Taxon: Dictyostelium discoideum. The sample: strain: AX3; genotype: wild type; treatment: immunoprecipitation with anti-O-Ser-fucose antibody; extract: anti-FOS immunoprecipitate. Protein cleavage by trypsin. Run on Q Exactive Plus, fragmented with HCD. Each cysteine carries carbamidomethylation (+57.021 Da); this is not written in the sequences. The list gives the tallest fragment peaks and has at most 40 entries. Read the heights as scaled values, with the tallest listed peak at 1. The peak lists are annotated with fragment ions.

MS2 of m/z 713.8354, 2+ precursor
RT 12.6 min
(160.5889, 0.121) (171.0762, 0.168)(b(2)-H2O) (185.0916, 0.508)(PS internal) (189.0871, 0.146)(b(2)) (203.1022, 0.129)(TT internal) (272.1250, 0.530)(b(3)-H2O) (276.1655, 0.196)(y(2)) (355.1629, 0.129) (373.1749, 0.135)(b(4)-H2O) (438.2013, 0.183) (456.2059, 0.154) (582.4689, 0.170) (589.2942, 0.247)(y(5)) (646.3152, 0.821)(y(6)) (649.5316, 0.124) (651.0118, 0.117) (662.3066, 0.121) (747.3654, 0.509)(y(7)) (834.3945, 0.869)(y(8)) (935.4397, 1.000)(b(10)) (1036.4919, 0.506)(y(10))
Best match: STTTTTSTGPSETR, 99%
Modifications: none; Matched intensity: 84%; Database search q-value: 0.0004; From protein: Dihydrolipoyllysine-residue succinyltransferase component of 2-oxoglutarate dehydrogenase complex, mitochondrial (odhB, Q869Y7); Organism: Dictyostelium discoideum; Neutral mass: 1425.656 Da